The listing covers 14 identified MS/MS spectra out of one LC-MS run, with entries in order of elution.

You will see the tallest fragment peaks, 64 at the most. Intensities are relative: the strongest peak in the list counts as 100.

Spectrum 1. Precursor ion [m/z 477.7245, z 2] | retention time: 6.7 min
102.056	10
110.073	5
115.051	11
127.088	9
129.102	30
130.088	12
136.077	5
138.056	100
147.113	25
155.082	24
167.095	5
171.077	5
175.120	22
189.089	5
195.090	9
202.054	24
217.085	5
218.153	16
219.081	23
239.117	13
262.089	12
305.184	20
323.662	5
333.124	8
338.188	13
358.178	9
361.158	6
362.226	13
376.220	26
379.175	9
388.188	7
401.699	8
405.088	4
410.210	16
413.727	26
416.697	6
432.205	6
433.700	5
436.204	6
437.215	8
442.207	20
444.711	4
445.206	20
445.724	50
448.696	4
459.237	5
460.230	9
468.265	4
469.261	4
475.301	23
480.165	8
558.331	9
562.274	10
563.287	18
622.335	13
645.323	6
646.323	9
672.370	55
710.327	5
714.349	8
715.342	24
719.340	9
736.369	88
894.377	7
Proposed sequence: AM[Oxidation]NM[Oxidation]VASAK
Chance of being right: 99%
Calculated monoisotopic mass: 953.4310 Da
Explained intensity: 47%
Bond coverage: 8 of 8
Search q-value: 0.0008
Precursor neutral mass: 953.434 Da
Order taken from the database: none
Explained peaks:
| m/z | ion |
|---|---|
| 147.113 | y1 |
| 218.153 | y2 |
| 305.184 | y3 |
| 376.220 | y4 |
| 622.335 | y6 |
| 736.369 | y7 |
| 442.207 | y8(2+) |
| 219.081 | b2 |
| 333.124 | b3 |
| 480.165 | b4 |
| 129.102 | y1-H2O |
| 130.088 | y1-NH3 |
| 558.331 | y6-CH4SO |
| 672.370 | y7-CH4SO |
| 719.340 | y7-NH3 |
| 410.210 | y8-CH4SO(2+) |
| 433.700 | y8-NH3(2+) |
| 155.082 | b2-CH4SO |
| 445.724 | parent-CH4SO(2+) |
| 361.158 | internal NM[Oxidation]V |

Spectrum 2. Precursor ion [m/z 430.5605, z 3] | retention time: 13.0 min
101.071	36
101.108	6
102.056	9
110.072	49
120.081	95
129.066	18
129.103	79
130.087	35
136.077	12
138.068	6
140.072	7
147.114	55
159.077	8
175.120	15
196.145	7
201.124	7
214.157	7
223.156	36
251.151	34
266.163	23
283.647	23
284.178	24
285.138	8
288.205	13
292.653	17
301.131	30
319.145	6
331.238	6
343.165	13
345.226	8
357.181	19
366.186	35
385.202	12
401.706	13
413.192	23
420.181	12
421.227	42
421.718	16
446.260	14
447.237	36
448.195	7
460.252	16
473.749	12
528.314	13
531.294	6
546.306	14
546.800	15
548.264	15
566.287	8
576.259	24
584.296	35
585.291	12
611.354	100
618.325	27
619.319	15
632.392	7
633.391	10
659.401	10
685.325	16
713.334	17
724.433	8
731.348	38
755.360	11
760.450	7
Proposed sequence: ETLKGEDADAIK
Chance of being right: 90%
Calculated monoisotopic mass: 1288.6511 Da
Explained intensity: 17%
Bond coverage: 4 of 11
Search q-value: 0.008
Precursor neutral mass: 1288.660 Da
Order taken from the database: E1-L3, K4-A8, A10-I11
Explained peaks:
| m/z | ion |
|---|---|
| 147.114 | y1 |
| 331.238 | y3 |
| 446.260 | y4 |
| 473.749 | y9(2+) |
| 129.103 | y1-H2O |
| 130.087 | y1-NH3 |
| 755.360 | b7-H2O |
| 102.056 | a1 |
| 101.108 | Imm-K |

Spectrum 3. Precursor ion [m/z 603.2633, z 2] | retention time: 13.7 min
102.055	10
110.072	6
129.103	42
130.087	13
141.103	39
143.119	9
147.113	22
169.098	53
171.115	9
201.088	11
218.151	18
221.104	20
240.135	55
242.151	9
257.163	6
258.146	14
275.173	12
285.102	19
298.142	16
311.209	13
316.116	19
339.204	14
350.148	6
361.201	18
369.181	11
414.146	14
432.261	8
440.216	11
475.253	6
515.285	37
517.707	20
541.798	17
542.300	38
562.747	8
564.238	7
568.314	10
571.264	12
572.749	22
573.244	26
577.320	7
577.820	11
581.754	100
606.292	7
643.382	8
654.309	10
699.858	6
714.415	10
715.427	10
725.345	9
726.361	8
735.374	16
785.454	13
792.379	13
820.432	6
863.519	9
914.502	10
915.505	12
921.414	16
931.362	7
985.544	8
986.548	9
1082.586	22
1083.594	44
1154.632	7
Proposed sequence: M[Oxidation]HEWMAEQK
Chance of being right: 90%
Calculated monoisotopic mass: 1204.5005 Da
Explained intensity: 23%
Bond coverage: 6 of 8
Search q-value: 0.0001
Precursor neutral mass: 1204.512 Da
Order taken from the database: M1-H2, A6-E7
Explained peaks:
| m/z | ion |
|---|---|
| 147.113 | y1 |
| 275.173 | y2 |
| 475.253 | y4 |
| 606.292 | y5 |
| 792.379 | y6 |
| 921.414 | y7 |
| 285.102 | b2 |
| 414.146 | b3 |
| 931.362 | b7 |
| 129.103 | y1-H2O |
| 130.087 | y1-NH3 |
| 257.163 | y2-H2O |
| 258.146 | y2-NH3 |
| 221.104 | b2-CH4SO |
| 350.148 | b3-CH4SO |
| 571.264 | parent-CH4SO(2+) |
| 102.055 | Imm-E |
| 110.072 | Imm-H |

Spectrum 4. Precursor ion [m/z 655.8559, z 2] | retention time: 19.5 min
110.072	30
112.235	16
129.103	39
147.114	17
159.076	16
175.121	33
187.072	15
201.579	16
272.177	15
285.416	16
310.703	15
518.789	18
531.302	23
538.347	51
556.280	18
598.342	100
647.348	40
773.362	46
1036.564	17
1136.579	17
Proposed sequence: DAAPFRDHLIR
Chance of being right: 90%
Calculated monoisotopic mass: 1309.6891 Da
Explained intensity: 69%
Bond coverage: 4 of 10
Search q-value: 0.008
Precursor neutral mass: 1309.697 Da
Order taken from the database: A3-D7, H8-I10
Explained peaks:
| m/z | ion |
|---|---|
| 175.121 | y1 |
| 538.347 | y4 |
| 598.342 | y10(2+) |
| 187.072 | b2 |
| 773.362 | b7 |
| 1136.579 | b10 |
| 1036.564 | y8-NH3 |
| 518.789 | y8-NH3(2+) |
| 159.076 | a2 |
| 647.348 | parent-NH3(2+) |
| 110.072 | Imm-H |

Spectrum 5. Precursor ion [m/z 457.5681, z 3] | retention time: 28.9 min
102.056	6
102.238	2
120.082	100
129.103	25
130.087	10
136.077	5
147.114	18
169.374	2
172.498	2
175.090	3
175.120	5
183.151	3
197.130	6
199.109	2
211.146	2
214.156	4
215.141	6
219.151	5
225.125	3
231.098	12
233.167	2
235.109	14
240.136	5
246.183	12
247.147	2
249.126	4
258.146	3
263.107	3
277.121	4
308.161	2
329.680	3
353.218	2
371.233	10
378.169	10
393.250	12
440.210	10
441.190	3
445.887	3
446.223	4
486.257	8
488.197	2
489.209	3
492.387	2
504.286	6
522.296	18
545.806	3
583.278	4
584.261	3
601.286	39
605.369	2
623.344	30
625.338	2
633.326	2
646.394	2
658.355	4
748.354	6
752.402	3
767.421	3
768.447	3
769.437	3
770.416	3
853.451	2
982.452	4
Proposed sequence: KEIDDFTEFVK
Chance of being right: 99%
Calculated monoisotopic mass: 1369.6765 Da
Explained intensity: 79%
Bond coverage: 9 of 10
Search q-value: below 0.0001
Precursor neutral mass: 1369.682 Da
Order taken from the database: K1-E2
Explained peaks:
| m/z | ion |
|---|---|
| 147.114 | y1 |
| 246.183 | y2 |
| 393.250 | y3 |
| 197.130 | y3(2+) |
| 522.296 | y4 |
| 623.344 | y5 |
| 770.416 | y6 |
| 258.146 | b2 |
| 371.233 | b3 |
| 486.257 | b4 |
| 601.286 | b5 |
| 748.354 | b6 |
| 129.103 | y1-H2O |
| 130.087 | y1-NH3 |
| 504.286 | y4-H2O |
| 752.402 | y6-H2O |
| 982.452 | y8-H2O |
| 240.136 | b2-H2O |
| 353.218 | b3-H2O |
| 583.278 | b5-H2O |
| 584.261 | b5-NH3 |
| 219.151 | internal FV-CO |
| 231.098 | internal TE |
| 235.109 | internal DF-CO |
| 247.147 | internal FV |
| 249.126 | internal FT |
| 263.107 | internal DF |
| 277.121 | internal EF |
| 378.169 | internal FTE |
| 102.056 | Imm-E |
| 120.082 | Imm-F |

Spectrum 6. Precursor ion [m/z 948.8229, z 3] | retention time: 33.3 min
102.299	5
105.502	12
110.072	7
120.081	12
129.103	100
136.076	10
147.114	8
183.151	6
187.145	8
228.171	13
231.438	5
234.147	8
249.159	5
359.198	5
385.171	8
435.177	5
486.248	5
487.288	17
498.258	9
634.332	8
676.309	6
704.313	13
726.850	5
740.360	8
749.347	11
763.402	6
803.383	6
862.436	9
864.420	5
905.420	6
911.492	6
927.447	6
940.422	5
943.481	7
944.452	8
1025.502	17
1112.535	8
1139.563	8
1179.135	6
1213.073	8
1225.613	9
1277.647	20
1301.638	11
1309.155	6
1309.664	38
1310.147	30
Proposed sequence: VKPATDIIEKEDGFYIYLDM[Oxidation]PGVSK
Chance of being right: 90%
Calculated monoisotopic mass: 2843.4303 Da
Explained intensity: 49%
Bond coverage: 10 of 24
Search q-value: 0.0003
Precursor neutral mass: 2843.447 Da
Order taken from the database: V1-K2, P3-T5, D6-F14, Y15-I16, P21-V23
Explained peaks:
| m/z | ion |
|---|---|
| 147.114 | y1 |
| 234.147 | y2 |
| 487.288 | y5 |
| 634.332 | y6 |
| 749.347 | y7 |
| 862.436 | y8 |
| 1025.502 | y9 |
| 1301.638 | y11 |
| 1309.155 | y23(2+) |
| 228.171 | b2 |
| 249.159 | b5(2+) |
| 129.103 | y1-H2O |
| 763.402 | b14-H2O(2+) |
| 385.171 | internal PATD |
| 498.258 | internal PATDI |
| 120.081 | Imm-F |
| 136.076 | Imm-Y |

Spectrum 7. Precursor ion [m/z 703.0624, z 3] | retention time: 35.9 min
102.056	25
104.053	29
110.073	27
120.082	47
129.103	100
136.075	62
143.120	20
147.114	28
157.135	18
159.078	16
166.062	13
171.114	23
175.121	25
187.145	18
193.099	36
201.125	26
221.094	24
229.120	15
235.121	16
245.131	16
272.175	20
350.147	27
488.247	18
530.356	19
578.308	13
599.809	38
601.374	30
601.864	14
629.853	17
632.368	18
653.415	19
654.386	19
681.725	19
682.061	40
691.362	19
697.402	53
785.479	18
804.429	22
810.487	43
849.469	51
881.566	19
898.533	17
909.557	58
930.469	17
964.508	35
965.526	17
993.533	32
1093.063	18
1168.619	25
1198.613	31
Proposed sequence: RGVDVLGIVPHDPIM[Oxidation]FAVR
Chance of being right: 90%
Calculated monoisotopic mass: 2106.1408 Da
Explained intensity: 41%
Bond coverage: 6 of 18
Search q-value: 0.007
Precursor neutral mass: 2106.165 Da
Order taken from the database: R1-G7, P10-H11, P13-V18
Explained peaks:
| m/z | ion |
|---|---|
| 175.121 | y1 |
| 849.469 | y7 |
| 964.508 | y8 |
| 1198.613 | y10 |
| 599.809 | y10(2+) |
| 697.402 | b7 |
| 810.487 | b8 |
| 909.557 | b9 |
| 629.853 | b12(2+) |
| 881.566 | a9 |
| 681.725 | parent-CH4SO(3+) |
| 350.147 | internal PHD |
| 104.053 | Imm-M |
| 110.073 | Imm-H |
| 120.082 | Imm-F |
| 682.061 | parent-CH4SO(3+) M+1 |

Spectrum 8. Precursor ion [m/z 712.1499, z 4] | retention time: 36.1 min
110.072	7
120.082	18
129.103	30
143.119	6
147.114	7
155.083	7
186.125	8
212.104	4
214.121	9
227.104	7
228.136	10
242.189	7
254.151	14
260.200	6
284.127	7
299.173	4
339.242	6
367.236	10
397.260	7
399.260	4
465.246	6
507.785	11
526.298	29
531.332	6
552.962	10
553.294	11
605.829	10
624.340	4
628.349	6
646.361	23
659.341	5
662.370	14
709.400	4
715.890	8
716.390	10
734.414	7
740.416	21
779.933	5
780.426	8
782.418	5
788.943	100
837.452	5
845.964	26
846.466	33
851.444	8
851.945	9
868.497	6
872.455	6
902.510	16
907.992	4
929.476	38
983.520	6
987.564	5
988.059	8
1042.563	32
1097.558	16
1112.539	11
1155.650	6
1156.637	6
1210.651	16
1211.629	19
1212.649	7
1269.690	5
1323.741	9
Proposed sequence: LKAAFDPEGILNPGVILNDDKEVHLK
Chance of being right: 99%
Calculated monoisotopic mass: 2844.5385 Da
Explained intensity: 78%
Bond coverage: 17 of 25
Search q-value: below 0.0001
Precursor neutral mass: 2844.570 Da
Order taken from the database: L1-K2, A3-F5, P7-E8, G14-V15, D20-V23
Explained peaks:
| m/z | ion |
|---|---|
| 147.114 | y1 |
| 260.200 | y2 |
| 397.260 | y3 |
| 868.497 | y7 |
| 983.520 | y8 |
| 1097.558 | y9 |
| 1210.651 | y10 |
| 605.829 | y10(2+) |
| 1323.741 | y11 |
| 662.370 | y11(2+) |
| 740.416 | y13(2+) |
| 788.943 | y14(2+) |
| 526.298 | y14(3+) |
| 845.964 | y15(2+) |
| 902.510 | y16(2+) |
| 987.564 | y18(2+) |
| 242.189 | b2 |
| 531.332 | b5 |
| 646.361 | b6 |
| 872.455 | b8 |
| 929.476 | b9 |
| 465.246 | b9(2+) |
| 1042.563 | b10 |
| 1155.650 | b11 |
| 1269.690 | b12 |
| 129.103 | y1-H2O |
| 779.933 | y14-H2O(2+) |
| 780.426 | y14-NH3(2+) |
| 837.452 | y15-NH3(2+) |
| 367.236 | b4-NH3 |
| 628.349 | b6-H2O |
| 155.083 | internal PG |
| 212.104 | internal NP |
| 227.104 | internal PE |
| 228.136 | internal LN |
| 254.151 | internal PGV |
| 284.127 | internal PEG |
| 624.340 | internal PEGILN |
| 110.072 | Imm-H |
| 120.082 | Imm-F |
| 846.466 | y15(2+) M+1 |
| 988.059 | y18(2+) M+1 |

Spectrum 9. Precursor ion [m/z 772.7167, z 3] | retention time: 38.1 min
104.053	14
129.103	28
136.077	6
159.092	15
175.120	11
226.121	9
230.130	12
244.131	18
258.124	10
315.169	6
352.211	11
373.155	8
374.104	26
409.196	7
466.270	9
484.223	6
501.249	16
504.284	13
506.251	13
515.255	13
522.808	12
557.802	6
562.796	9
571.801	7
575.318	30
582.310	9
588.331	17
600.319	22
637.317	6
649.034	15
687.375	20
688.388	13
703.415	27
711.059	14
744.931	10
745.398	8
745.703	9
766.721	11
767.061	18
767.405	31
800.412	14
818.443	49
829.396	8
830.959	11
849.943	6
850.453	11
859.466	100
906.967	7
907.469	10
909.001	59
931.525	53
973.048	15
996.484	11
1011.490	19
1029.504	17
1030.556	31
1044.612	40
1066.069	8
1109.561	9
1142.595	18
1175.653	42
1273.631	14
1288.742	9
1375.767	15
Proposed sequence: QDM[Oxidation]LNVYDVLLHDHVVMMK
Chance of being right: 90%
Calculated monoisotopic mass: 2315.1112 Da
Explained intensity: 17%
Bond coverage: 6 of 18
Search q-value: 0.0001
Precursor neutral mass: 2315.128 Da
Order taken from the database: Q1-L4, Y7-L10, H12-V16, M17-K19
Explained peaks:
| m/z | ion |
|---|---|
| 409.196 | y3 |
| 996.484 | y8 |
| 1109.561 | y9 |
| 800.412 | y13(2+) |
| 849.943 | y14(2+) |
| 906.967 | y15(2+) |
| 129.103 | y1-H2O |
| 374.104 | b3-NH3 |
| 1011.490 | b17-NH3(2+) |
| 766.721 | parent-H2O(3+) |
| 104.053 | Imm-M |
| 136.077 | Imm-Y |
| 767.061 | parent-H2O(3+) M+1 |
| 907.469 | y15(2+) M+1 |
Probable second peptide in the scan: WADKVGGDISIMLLDKASLER, charge 3, m/z 773.08; its peaks: y1 175.120, b2 258.124, b3 373.155, b4 501.249, y4 504.284, y5 575.318, b5 600.319, y6 703.415, y7 818.443, y8 931.525, b10 1029.504, y9 1044.612, b11 1142.595, y10 1175.653, b12 1273.631, y11 1288.742, y12 1375.767

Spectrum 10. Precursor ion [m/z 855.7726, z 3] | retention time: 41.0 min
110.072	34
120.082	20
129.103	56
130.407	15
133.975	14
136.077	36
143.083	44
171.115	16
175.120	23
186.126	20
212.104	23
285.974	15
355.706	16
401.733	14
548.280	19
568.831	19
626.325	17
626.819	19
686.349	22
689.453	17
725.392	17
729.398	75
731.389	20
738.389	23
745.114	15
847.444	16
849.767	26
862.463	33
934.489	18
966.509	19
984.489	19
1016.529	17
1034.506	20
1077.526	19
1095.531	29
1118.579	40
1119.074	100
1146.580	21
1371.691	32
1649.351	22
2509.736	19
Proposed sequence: QRENPLLDEVGAYFAHHLAEAGK
Chance of being right: 90%
Calculated monoisotopic mass: 2564.2772 Da
Explained intensity: 34%
Bond coverage: 6 of 22
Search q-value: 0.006
Precursor neutral mass: 2564.296 Da
Order taken from the database: Q1-L6, L7-D8, A12-A15, H16-K23
Explained peaks:
| m/z | ion |
|---|---|
| 862.463 | y8 |
| 1371.691 | y13 |
| 686.349 | y13(2+) |
| 738.389 | b6 |
| 966.509 | b8 |
| 548.280 | b9(2+) |
| 626.325 | b11(2+) |
| 129.103 | y1-H2O |
| 186.126 | y2-H2O |
| 849.767 | parent-H2O(3+) |
| 110.072 | Imm-H |
| 120.082 | Imm-F |
| 136.077 | Imm-Y |

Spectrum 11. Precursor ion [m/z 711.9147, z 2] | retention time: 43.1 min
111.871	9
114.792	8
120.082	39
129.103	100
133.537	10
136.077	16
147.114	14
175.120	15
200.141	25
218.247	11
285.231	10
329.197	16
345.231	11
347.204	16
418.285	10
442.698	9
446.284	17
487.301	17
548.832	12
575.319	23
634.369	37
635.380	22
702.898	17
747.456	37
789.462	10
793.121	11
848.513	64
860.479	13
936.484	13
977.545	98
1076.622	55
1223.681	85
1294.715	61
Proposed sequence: KAFVETLFAALGR
Chance of being right: 99%
Calculated monoisotopic mass: 1421.8031 Da
Explained intensity: 72%
Bond coverage: 10 of 12
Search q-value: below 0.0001
Precursor neutral mass: 1421.815 Da
Order taken from the database: L11-G12
Explained peaks:
| m/z | ion |
|---|---|
| 175.120 | y1 |
| 345.231 | y3 |
| 487.301 | y5 |
| 634.369 | y6 |
| 747.456 | y7 |
| 848.513 | y8 |
| 977.545 | y9 |
| 1076.622 | y10 |
| 1223.681 | y11 |
| 1294.715 | y12 |
| 200.141 | b2 |
| 347.204 | b3 |
| 446.284 | b4 |
| 575.319 | b5 |
| 789.462 | b7 |
| 329.197 | b3-H2O |
| 418.285 | a4 |
| 702.898 | parent-H2O(2+) |
| 120.082 | Imm-F |

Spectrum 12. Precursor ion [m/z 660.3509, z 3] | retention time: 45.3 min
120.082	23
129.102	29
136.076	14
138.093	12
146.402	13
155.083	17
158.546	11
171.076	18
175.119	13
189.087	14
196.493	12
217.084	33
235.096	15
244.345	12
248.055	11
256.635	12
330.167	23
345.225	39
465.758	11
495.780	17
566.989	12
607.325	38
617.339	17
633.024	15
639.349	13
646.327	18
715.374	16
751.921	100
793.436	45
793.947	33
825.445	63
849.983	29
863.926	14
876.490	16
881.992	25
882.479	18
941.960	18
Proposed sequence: TDLM[Oxidation]GLVREDLIFDLGR
Chance of being right: 90%
Calculated monoisotopic mass: 1978.0194 Da
Explained intensity: 51%
Bond coverage: 7 of 16
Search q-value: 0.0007
Precursor neutral mass: 1978.031 Da
Order taken from the database: T1-D2, G5-V7, R8-I12, F13-D14, L15-G16
Explained peaks:
| m/z | ion |
|---|---|
| 175.119 | y1 |
| 345.225 | y3 |
| 607.325 | y5 |
| 617.339 | y10(2+) |
| 751.921 | y13(2+) |
| 825.445 | y14(2+) |
| 881.992 | y15(2+) |
| 217.084 | b2 |
| 330.167 | b3 |
| 465.758 | y8-H2O(2+) |
| 849.983 | y15-CH4SO(2+) |
| 189.087 | a2 |
| 120.082 | Imm-F |

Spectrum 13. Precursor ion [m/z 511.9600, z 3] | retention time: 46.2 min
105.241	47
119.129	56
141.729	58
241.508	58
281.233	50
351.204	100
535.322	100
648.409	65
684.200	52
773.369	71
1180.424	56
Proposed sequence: TDKIDAEILALFGK
Chance of being right: 90%
Calculated monoisotopic mass: 1532.8450 Da
Explained intensity: 47%
Bond coverage: 4 of 13
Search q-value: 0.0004
Precursor neutral mass: 1532.858 Da
Order taken from the database: T1-E7, A10-L11, F12-K14
Explained peaks:
| m/z | ion |
|---|---|
| 351.204 | y3 |
| 535.322 | y5 |
| 648.409 | y6 |
| 773.369 | b7 |

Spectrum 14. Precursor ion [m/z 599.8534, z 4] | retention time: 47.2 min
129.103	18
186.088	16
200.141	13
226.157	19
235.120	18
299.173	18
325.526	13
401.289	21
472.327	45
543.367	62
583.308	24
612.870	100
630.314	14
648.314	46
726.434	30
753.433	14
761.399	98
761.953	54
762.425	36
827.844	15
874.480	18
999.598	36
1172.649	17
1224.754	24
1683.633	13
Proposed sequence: HPGLAGDLLANIPKLDEVAAIIR
Chance of being right: 90%
Calculated monoisotopic mass: 2395.3587 Da
Explained intensity: 86%
Bond coverage: 10 of 22
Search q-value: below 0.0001
Precursor neutral mass: 2395.384 Da
Order taken from the database: H1-P2, G3-D7, N11-I12, P13-K14, L15-V18, I21-R23
Explained peaks:
| m/z | ion |
|---|---|
| 401.289 | y3 |
| 472.327 | y4 |
| 543.367 | y5 |
| 999.598 | y9 |
| 1224.754 | y11 |
| 612.870 | y11(2+) |
| 726.434 | y13(2+) |
| 761.953 | y14(2+) |
| 235.120 | b2 |
| 648.314 | b7 |
| 761.399 | b8 |
| 874.480 | b9 |
| 1172.649 | b12 |
| 753.433 | y14-NH3(2+) |
| 630.314 | b7-H2O |
| 186.088 | internal AN |
| 226.157 | internal PK |
| 299.173 | internal LAN |
| 583.308 | internal PKLDE |

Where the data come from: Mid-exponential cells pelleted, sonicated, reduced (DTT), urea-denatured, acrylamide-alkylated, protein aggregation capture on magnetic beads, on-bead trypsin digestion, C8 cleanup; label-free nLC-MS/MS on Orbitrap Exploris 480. Conditions of this sample: material: cells; genotype: wild type; treatment: electron donor: methanol; dose: 20 mM; medium: sulfate basal medium with cobalt and vitamin B12; time: mid-exponential phase. Enzyme used for proteolysis: trypsin. The instrument in this experiment was Orbitrap Exploris 480; ions were fragmented by HCD.